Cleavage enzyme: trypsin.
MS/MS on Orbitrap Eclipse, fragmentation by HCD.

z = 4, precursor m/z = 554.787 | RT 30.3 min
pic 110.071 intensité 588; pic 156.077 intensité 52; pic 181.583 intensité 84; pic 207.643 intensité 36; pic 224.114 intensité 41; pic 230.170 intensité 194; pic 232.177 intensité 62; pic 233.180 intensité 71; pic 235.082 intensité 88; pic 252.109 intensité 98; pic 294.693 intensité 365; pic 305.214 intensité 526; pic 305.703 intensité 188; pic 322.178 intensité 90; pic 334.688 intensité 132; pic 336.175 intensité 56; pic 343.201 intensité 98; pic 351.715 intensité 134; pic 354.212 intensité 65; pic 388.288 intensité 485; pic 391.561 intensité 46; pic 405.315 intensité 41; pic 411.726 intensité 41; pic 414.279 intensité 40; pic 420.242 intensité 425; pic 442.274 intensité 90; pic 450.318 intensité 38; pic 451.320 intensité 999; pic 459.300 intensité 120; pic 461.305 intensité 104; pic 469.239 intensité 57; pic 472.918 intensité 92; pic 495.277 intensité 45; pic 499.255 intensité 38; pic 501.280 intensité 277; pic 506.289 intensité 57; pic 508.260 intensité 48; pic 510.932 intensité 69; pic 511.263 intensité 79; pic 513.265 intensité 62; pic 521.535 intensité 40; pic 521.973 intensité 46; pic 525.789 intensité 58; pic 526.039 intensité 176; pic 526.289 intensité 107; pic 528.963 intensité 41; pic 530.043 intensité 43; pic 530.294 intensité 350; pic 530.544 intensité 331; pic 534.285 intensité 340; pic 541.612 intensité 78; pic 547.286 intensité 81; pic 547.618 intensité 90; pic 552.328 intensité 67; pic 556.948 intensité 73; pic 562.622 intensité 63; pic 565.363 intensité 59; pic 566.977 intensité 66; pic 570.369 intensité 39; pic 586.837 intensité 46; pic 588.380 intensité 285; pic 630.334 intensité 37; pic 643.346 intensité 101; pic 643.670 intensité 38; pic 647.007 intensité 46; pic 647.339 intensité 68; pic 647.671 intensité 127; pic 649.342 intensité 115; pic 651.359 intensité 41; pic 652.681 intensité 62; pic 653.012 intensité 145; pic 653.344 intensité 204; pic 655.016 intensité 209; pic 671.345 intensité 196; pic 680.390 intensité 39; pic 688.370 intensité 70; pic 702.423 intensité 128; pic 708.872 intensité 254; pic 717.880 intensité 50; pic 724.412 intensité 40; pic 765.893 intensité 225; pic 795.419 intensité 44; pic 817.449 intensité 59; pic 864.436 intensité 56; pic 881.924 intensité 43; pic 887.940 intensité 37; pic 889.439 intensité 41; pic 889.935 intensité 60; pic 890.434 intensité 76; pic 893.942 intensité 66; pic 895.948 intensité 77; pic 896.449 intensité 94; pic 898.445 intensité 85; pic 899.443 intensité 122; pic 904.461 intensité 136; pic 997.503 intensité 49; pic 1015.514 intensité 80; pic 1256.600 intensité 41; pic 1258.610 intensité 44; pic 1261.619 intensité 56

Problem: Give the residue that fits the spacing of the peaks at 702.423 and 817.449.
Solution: The interval measures 115.026 and matches aspartate (D), residue mass 115.027.

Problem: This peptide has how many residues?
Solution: A total of 10 residues.

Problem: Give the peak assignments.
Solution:
451.320	y1
588.380	y2
294.693	y2^2
702.423	y3
351.715	y3^2
817.449	y4
420.242	b1
534.285	b2
671.345	b3
336.175	b3^2
552.328	b4^2
570.369	y2-H2O
343.201	y3-NH3^2
1015.514	y6-H3PO4
508.260	y6-H3PO4^2
724.412	y7-H3PO4^2
890.434	y9-NH3^2
586.837	b5-H3PO4^2
651.359	b6-H3PO4^2
708.872	b7-H3PO4^2
765.893	b8-H3PO4^2
506.289	a2
643.346	a3
530.294	precursor-H3PO4^4
224.114	NH-CO internal
252.109	NH internal
110.071	Imm-H
305.214	intact tag
530.544	precursor-H3PO4^4 isotope

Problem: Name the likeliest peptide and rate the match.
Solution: (tmtpro)-DNHK(tmtpro)S(ph)EDNHK(tmtpro) (0.99)

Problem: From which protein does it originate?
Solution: Protein CINCH (PF3D7_0407800, Q9U0K8), residues 944 to 953.